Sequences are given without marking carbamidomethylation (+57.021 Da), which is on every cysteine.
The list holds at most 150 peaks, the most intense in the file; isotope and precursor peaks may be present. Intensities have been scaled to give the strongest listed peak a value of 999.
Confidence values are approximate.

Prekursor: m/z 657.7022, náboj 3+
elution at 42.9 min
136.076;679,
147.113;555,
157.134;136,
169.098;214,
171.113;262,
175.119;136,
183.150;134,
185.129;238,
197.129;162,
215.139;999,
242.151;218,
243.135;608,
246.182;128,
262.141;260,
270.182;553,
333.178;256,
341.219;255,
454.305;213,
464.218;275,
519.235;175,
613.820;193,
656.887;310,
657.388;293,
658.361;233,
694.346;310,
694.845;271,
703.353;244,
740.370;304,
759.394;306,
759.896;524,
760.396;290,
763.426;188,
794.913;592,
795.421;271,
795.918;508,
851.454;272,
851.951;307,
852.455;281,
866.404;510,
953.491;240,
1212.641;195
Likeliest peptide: IGVLALQGGFKEHVEM[Oxidation]VK (90%)
Formula: C89H147N23O25S; Calculated mass: 1970.0659 Da; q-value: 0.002; Source protein: Probable pyridoxal 5'-phosphate synthase subunit pdx2 (pdx2, Q54J48); Species: Dictyostelium discoideum; Neutral mass: 1970.085 Da
Explained peaks: y1+ 147.113, y2+ 246.182, y13++ 759.394, y14++ 794.913, y15++ 851.454, b2+ 171.113, b3+ 270.182, b5+ 454.305, y11-CH4SO+ 1212.641, y12-NH3++ 694.346, internal-GVLA 341.219, y12-NH3++ isotope 694.845, y13++ isotope 759.896, y13++ 2nd isotope 760.396, y14++ isotope 795.421, y14++ 2nd isotope 795.918, y15++ isotope 851.951, y15++ 2nd isotope 852.455

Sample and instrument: Sample species: Dictyostelium discoideum. Digestion of the proteins employed trypsin. Acquisition details: instrument Q Exactive, fragmentation HCD.